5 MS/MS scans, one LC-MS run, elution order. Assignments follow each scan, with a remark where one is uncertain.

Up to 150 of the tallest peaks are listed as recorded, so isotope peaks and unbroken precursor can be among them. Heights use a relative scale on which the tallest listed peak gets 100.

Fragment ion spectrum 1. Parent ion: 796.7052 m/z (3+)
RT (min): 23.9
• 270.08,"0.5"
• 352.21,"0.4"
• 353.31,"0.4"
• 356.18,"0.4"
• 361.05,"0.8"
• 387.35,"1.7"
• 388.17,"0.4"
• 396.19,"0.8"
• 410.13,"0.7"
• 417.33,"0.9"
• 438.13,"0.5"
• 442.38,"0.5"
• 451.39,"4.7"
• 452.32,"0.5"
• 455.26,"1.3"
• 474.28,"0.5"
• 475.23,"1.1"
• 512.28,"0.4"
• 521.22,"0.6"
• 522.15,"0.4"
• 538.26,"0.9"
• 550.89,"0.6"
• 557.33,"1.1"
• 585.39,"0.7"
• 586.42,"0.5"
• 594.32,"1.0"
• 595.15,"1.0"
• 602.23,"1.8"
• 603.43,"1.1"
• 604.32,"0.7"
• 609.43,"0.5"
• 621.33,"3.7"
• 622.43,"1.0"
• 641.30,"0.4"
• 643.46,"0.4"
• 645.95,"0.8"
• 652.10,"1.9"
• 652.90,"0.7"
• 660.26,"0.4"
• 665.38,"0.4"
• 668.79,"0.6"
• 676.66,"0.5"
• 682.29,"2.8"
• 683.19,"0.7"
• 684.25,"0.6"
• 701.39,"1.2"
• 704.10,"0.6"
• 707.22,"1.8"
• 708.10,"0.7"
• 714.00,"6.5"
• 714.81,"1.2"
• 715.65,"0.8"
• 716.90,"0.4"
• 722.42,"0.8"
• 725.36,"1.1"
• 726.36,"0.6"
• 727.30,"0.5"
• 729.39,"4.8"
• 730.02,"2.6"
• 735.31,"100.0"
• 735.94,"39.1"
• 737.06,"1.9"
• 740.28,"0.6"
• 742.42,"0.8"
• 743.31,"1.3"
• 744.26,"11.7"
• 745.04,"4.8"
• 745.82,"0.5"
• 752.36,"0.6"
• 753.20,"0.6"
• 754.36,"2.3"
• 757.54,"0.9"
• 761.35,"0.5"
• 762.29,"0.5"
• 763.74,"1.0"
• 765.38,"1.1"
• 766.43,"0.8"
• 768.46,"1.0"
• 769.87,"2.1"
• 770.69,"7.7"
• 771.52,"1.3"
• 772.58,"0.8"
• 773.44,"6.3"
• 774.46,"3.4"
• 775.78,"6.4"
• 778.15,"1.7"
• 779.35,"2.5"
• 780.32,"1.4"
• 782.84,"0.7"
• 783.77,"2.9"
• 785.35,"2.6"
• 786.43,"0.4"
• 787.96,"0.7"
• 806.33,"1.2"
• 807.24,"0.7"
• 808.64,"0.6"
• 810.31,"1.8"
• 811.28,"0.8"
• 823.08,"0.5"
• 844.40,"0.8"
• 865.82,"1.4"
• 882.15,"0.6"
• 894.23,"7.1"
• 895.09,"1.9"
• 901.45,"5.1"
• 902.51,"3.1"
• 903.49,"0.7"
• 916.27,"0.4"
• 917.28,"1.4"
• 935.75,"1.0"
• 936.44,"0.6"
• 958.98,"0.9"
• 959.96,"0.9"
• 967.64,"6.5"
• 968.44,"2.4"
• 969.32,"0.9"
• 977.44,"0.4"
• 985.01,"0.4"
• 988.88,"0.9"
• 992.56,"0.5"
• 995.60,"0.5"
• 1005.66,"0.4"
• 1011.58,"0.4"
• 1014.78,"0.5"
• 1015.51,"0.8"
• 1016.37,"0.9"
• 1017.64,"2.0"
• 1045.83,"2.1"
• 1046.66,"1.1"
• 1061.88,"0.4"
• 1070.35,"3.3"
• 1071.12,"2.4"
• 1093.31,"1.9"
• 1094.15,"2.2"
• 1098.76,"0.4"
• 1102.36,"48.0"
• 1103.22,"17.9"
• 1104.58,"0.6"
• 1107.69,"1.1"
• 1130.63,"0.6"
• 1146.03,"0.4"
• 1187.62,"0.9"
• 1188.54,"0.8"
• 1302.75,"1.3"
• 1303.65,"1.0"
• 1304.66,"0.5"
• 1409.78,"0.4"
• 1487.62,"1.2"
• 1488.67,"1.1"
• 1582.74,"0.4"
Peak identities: y15++ or y22+++ = 735.31, y22++ = 1102.36, b15++ = 744.26, y18++ = 894.23, y19++ = 967.64, y7 = 773.44, y9++ = 451.39, y7 iso1 = 774.46, y21++ = 1045.83
Assignment: GQP[+15.9949]GVM[+15.9949]GFP[+15.9949]GPKGNDGAP[+15.9949]GKNGER (confidence 0.65); GQP[+15.9949]GVM[+15.9949]GFPGP[+15.9949]KGNDGAP[+15.9949]GKNGER (confidence 0.05)

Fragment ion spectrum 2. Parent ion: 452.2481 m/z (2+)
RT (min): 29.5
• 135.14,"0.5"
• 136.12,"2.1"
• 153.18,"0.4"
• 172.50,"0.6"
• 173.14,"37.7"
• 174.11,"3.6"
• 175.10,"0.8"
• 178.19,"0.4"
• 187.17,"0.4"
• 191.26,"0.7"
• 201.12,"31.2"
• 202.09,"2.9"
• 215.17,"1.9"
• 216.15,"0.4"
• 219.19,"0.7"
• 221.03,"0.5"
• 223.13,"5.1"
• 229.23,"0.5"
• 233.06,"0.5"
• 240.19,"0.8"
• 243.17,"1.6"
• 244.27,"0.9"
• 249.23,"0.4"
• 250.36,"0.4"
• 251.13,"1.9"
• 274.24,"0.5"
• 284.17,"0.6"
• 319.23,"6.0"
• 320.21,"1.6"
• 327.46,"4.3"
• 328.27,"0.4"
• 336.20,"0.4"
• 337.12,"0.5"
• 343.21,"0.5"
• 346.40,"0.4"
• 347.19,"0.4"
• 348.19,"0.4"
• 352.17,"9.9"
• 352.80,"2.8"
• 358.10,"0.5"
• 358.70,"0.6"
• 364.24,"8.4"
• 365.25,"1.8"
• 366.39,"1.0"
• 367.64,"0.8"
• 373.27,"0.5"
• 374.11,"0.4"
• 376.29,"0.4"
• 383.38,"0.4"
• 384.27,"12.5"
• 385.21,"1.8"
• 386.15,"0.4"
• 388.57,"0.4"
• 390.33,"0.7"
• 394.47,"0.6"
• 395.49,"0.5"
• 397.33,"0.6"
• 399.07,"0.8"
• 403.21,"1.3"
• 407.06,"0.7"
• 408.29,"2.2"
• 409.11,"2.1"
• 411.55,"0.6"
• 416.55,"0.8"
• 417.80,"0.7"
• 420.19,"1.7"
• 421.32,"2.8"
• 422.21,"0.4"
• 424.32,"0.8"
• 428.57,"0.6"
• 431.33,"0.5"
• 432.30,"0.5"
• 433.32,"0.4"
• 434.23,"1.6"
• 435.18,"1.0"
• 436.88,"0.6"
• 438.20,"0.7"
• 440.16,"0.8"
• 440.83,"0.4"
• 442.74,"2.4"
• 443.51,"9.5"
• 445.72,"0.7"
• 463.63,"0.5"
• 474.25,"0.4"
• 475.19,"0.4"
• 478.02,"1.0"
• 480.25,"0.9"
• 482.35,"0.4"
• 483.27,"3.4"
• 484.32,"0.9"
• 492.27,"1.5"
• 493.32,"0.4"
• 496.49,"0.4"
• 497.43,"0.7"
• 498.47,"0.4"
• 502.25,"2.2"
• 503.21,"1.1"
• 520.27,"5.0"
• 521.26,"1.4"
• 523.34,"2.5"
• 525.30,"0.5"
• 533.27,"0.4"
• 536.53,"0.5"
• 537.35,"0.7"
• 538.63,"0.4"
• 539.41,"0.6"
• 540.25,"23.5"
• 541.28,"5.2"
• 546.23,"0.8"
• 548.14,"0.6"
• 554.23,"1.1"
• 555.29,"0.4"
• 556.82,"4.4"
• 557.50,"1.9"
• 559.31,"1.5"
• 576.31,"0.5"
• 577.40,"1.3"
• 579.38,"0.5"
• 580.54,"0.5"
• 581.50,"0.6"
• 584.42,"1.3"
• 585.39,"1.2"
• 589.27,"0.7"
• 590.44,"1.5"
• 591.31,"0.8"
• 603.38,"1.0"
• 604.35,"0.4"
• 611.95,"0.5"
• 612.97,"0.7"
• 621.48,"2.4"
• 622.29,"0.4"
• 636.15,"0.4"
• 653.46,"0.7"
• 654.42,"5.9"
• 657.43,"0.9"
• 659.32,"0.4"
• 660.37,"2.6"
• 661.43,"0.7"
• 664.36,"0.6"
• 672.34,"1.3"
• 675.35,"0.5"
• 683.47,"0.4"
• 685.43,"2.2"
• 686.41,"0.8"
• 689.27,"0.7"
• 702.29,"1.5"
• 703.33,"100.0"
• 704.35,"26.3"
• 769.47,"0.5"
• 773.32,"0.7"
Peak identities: y7 = 703.33, a2 = 173.14, b2 = 201.12, y7 iso1 = 704.35, y6 = 540.25, y4 = 384.27, y7++ = 352.17, parent-H2O++ = 443.51, b3 = 364.24, y6 iso1 = 541.28, y2-NH3 = 223.13, b5 = 520.27, y5 = 483.27, b4 = 421.32, y6-NH3 = 523.34, b5-H2O = 502.25, y7-H2O = 685.43, b3 iso1 = 365.25, y4 iso1 = 385.21, b5 iso1 = 521.26, y5 iso1 = 484.32, y7-H2O iso1 = 686.41, b4 iso1 = 422.21
Assignment: SLYGVGSSK[+6.0201] (confidence 0.99)

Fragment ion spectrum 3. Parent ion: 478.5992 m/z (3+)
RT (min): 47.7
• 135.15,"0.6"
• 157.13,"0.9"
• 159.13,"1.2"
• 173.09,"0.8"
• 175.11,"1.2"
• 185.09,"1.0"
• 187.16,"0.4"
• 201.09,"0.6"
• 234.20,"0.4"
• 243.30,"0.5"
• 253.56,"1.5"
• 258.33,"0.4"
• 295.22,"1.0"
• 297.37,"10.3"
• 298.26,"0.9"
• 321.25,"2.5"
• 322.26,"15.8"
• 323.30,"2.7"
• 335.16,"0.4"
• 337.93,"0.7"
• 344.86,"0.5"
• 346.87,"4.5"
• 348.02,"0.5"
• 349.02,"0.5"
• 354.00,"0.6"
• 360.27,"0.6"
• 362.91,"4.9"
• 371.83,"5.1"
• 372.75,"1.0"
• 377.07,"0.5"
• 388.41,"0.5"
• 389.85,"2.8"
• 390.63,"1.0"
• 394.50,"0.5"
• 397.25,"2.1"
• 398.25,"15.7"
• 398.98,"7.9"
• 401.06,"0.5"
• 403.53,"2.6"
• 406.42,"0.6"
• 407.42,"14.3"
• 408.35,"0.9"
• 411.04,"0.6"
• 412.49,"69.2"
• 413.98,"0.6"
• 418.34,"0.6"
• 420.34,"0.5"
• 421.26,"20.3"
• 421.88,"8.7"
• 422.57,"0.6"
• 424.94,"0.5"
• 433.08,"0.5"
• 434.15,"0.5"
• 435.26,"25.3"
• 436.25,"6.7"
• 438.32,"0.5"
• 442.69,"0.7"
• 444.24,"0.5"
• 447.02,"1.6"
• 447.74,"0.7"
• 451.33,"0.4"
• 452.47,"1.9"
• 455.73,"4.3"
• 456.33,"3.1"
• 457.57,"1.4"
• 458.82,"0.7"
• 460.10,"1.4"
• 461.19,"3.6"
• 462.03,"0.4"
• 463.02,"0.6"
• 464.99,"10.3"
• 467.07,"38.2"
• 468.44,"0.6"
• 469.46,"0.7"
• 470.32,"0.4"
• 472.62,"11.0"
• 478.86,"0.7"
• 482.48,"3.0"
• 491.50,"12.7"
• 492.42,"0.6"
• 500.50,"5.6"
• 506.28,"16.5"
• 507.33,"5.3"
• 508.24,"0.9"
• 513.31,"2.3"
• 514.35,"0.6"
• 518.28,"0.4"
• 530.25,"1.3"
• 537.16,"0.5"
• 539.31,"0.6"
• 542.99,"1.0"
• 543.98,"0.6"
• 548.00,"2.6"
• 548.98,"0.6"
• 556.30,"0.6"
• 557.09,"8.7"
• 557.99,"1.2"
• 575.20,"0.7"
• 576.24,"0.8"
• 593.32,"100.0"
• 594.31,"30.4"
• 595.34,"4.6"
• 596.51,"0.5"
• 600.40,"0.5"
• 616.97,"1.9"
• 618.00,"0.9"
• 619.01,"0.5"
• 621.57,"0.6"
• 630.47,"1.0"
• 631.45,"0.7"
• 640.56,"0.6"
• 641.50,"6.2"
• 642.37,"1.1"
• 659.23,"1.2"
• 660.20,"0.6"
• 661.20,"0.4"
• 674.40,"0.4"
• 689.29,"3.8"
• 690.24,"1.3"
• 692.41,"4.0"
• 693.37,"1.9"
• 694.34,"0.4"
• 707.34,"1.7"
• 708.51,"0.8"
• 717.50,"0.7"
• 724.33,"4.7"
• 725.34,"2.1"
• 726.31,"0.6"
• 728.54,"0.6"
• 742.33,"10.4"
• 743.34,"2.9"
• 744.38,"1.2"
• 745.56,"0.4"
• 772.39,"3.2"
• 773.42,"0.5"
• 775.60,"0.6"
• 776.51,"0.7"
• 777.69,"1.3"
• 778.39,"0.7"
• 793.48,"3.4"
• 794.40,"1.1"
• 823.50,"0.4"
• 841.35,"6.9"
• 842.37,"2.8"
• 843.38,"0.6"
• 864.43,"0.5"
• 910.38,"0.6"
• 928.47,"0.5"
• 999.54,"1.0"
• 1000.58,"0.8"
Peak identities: none
Assignment: no reliable match

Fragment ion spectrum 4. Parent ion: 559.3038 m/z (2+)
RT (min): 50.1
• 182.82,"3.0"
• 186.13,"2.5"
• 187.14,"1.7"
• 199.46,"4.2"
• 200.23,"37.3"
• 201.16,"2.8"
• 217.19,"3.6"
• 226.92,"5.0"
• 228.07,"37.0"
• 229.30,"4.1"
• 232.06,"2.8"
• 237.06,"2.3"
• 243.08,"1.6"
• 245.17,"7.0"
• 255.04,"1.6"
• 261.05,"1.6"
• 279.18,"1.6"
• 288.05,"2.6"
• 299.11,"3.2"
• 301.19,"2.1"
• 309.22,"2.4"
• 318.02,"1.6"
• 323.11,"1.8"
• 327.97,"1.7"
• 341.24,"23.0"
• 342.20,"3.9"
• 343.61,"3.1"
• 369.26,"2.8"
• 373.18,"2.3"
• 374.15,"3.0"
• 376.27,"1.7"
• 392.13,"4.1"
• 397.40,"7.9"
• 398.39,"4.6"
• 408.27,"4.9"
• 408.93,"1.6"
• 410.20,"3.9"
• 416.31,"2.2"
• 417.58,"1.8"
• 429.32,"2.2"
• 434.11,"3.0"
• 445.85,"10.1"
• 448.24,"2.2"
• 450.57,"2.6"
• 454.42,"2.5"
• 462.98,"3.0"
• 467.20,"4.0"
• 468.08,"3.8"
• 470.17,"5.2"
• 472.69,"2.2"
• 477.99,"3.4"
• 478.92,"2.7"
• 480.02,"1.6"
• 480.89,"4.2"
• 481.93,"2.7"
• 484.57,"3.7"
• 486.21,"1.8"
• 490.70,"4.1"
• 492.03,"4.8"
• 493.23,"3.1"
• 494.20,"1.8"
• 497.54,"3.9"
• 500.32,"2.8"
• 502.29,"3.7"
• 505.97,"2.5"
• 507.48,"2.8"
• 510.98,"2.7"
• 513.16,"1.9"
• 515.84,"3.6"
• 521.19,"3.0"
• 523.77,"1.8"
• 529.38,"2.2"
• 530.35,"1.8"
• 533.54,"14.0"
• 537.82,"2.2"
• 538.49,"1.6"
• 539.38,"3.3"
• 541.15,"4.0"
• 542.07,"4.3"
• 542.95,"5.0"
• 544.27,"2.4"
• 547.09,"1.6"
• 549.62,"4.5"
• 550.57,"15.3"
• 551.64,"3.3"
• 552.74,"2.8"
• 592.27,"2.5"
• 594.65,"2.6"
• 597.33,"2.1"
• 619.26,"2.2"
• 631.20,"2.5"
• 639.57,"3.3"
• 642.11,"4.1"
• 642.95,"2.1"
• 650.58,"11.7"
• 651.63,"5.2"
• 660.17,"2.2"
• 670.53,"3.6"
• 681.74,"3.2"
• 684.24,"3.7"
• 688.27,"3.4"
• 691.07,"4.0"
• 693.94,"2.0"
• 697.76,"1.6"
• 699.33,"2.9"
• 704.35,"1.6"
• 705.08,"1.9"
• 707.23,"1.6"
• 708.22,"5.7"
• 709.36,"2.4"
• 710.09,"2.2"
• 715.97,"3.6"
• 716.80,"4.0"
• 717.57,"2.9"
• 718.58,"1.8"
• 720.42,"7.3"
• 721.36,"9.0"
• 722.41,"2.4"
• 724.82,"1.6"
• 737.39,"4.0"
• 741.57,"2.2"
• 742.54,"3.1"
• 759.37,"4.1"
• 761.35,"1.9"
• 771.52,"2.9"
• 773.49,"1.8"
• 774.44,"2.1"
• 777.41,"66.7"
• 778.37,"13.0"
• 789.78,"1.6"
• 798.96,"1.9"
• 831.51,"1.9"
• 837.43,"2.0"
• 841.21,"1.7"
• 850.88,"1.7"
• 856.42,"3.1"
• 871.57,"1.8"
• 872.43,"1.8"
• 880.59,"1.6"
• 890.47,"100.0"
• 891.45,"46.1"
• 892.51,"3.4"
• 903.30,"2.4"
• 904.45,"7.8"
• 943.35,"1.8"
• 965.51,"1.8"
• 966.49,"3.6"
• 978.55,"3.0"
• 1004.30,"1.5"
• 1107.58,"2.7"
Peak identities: y7 = 890.47, y6 = 777.41, y7 iso1 = 891.45, a2 = 200.23, b2 = 228.07, b3 = 341.24, parent-H2O++ = 550.57, y6 iso1 = 778.37, y7++ = 445.85, y5 = 720.42, y6-H2O = 759.37, y3 = 410.20, b5-NH3 = 544.27
Assignment: NIIGYFEQK[+6.0201] (confidence 0.95)

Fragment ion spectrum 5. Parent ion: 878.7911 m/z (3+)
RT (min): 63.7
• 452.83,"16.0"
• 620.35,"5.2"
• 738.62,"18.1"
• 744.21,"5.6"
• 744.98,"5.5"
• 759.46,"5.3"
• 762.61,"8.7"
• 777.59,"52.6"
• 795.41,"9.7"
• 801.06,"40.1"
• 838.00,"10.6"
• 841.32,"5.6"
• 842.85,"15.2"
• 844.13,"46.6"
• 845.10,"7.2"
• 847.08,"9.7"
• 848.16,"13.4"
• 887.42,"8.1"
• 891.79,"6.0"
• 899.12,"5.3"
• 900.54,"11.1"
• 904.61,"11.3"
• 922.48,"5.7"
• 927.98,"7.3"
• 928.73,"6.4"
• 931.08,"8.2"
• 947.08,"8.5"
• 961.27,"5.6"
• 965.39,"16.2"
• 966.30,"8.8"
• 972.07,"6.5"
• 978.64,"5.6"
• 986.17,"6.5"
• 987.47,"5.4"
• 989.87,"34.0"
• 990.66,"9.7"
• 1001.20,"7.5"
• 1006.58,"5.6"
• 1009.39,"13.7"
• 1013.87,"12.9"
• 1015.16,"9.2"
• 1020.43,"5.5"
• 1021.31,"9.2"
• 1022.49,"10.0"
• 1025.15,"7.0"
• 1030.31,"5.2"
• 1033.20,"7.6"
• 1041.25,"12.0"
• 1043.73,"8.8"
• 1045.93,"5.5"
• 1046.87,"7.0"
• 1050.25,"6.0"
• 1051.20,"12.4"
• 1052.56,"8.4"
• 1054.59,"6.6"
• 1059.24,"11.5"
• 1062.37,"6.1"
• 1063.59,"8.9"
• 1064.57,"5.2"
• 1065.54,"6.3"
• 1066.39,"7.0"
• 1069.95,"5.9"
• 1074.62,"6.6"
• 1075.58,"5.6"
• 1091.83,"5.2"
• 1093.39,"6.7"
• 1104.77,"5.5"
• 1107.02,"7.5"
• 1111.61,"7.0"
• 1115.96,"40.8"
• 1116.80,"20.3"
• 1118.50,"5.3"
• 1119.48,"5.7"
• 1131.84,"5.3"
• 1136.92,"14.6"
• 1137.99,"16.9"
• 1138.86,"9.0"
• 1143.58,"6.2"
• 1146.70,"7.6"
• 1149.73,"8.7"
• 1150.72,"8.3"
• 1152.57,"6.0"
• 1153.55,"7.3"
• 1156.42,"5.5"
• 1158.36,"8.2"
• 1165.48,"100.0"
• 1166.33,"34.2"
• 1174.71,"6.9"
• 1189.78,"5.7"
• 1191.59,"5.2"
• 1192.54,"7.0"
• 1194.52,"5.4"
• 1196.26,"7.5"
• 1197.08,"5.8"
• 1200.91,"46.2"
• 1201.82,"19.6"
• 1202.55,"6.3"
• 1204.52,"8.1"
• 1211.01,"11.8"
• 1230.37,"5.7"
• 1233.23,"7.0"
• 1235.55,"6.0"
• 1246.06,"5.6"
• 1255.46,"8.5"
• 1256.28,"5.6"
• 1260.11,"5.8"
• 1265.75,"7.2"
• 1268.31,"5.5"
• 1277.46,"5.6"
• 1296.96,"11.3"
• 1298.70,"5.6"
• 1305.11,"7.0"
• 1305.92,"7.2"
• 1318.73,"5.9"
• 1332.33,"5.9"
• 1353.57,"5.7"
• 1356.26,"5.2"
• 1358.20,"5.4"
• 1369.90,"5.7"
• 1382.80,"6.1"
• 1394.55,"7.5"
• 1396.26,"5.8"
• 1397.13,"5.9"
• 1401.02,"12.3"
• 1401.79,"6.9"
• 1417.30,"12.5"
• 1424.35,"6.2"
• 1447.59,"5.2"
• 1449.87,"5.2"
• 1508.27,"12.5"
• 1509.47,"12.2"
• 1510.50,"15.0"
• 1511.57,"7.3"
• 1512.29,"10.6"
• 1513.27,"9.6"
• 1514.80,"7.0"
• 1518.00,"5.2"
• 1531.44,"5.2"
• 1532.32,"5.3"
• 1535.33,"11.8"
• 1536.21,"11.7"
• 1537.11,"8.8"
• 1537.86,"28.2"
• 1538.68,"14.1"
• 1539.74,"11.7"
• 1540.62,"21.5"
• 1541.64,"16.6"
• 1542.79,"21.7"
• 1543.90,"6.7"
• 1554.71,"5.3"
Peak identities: b23++ = 1165.48, y16++ = 844.13, b24++ = 1200.91, b22++ = 1115.96, b24+++ = 801.06, y24++ = 1211.01, b21++ = 1059.24, b11 = 1063.59, b16++ = 762.61, y10 = 1111.61, y14 = 1514.80, b11 iso1 = 1064.57
Assignment: TLLAAGDK[+6.0201]DGDGK[+6.0201]IGVEEFSTLVAES (confidence 0.25)

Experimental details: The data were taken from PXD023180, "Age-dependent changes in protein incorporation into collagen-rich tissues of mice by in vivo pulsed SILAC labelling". Derived from Mus musculus. Sample details: treatment: pulsed SILAC heavy lysine diet. The enzyme used for digestion was trypsin. Fragmentation technique: CID. Fragment masses are of low resolution, good to about 0.5 m/z.